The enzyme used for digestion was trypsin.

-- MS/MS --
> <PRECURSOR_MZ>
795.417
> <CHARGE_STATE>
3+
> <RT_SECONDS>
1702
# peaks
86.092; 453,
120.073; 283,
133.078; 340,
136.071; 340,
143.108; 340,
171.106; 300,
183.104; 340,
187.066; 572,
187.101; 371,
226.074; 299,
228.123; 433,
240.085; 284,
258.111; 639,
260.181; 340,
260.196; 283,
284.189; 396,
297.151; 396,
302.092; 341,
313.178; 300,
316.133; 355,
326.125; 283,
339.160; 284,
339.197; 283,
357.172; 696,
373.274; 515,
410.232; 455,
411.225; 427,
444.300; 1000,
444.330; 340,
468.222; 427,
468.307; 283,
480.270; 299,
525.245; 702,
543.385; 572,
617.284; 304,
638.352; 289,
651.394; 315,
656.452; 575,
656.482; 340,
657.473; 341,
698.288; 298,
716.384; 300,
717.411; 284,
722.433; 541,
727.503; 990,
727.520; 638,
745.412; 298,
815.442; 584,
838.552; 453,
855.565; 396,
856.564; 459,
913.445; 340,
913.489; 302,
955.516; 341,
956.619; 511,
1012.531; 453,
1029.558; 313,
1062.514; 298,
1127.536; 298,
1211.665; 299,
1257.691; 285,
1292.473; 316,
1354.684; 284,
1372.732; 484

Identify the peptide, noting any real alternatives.
GLGEISVEQVDADDTQALVALIK (confidence 99%)

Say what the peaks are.
y2 260.196
b4-18 339.160
b4 357.172
y3 373.274
y5 543.385
b7-18 638.352
y6 656.482
y7 727.503
y8-17 838.552
y8 855.565
b9 913.445
y9 956.619
b10 1012.531
b11 1127.536
y12 1257.691
y13 1372.732

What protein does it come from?
Saccharopine dehydrogenase family protein (HG562_07480, A0AAE7PD45, Helicobacter pylori), residues 51 to 73 (other genes whose proteins hold it: 1).

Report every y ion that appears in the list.
y2, y3, y5, y6, y7, y8, y9, y12 and y13.